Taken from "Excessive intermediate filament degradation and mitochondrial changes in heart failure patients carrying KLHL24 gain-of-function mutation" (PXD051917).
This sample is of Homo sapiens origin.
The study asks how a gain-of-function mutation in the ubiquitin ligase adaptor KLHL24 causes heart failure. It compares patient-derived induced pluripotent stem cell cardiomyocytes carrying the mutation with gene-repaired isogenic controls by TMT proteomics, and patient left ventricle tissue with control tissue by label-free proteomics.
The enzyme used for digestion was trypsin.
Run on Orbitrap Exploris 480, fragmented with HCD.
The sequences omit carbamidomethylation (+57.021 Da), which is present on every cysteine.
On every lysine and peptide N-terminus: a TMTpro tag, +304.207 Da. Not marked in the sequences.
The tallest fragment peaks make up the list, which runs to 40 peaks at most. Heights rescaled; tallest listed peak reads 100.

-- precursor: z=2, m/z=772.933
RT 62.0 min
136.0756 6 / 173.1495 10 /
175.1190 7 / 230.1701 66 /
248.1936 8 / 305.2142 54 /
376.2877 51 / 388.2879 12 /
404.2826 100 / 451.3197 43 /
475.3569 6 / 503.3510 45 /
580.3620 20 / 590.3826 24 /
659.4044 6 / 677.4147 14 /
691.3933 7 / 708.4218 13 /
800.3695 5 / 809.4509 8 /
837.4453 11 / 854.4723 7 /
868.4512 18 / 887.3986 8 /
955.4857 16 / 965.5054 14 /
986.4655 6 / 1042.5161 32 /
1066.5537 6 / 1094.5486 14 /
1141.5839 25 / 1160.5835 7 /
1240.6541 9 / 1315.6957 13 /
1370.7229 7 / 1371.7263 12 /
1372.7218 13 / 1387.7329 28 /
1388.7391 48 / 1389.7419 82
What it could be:
  VVSSCQEK, 99%
Formula: C53[13C]14H115N13[15N]4O21S
Monoisotopic mass: 1543.8525 Da
Explained intensity: 60%
From protein: Cation-independent mannose-6-phosphate receptor (IGF2R, P11717)
Protein's organism: Homo sapiens
Stretches of unproven order: none
Assigned peaks:
m/z 305.2142: whole tag
m/z 376.2877: a1
m/z 404.2826: b1
m/z 451.3197: y1
m/z 475.3569: a2
m/z 503.3510: b2
m/z 580.3620: y2
m/z 590.3826: b3
m/z 659.4044: b4-H2O
m/z 677.4147: b4
m/z 691.3933: y3-NH3
m/z 708.4218: y3
m/z 809.4509: a5
m/z 837.4453: b5
m/z 868.4512: y4
m/z 955.4857: y5
m/z 965.5054: b6
m/z 1042.5161: y6
m/z 1066.5537: a7
m/z 1094.5486: b7
m/z 1141.5839: y7